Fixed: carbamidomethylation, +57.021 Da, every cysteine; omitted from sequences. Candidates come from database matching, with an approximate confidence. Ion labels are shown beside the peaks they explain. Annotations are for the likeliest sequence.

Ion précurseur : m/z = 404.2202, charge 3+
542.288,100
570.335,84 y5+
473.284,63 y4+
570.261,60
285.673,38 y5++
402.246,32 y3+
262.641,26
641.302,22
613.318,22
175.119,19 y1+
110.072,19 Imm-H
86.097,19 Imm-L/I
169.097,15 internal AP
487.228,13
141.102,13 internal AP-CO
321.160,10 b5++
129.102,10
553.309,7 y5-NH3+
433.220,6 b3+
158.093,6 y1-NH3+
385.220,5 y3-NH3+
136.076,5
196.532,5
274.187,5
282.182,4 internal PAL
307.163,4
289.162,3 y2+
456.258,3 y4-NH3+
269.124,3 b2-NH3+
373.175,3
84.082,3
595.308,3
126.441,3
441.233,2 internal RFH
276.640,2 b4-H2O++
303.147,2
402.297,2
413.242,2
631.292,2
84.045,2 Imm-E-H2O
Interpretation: ERFHAPALNR
Chance of being right: 99%
Mods: none; Molecular formula: C53H83N19O14; Error: +1.7 ppm; Bonds covered: 6 of 9; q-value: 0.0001; Source protein: Phosphoglycerate mutase family protein (SMACR_06797, A0A8S8ZLH6); Protein's organism: Sordaria macrospora; Neutral mass: 1209.639 Da; Order not fixed by the main ion series: E1-F3, H4-A5

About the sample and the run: Sample source (organism): Sordaria macrospora. The sample: strain: R19027 (wild type); genotype: wild type; genome: PRJNA391581; material: mycelium; time: 7 days; medium: BMM liquid medium; method: trypsin digestion, pH 8. Digestion enzyme: trypsin.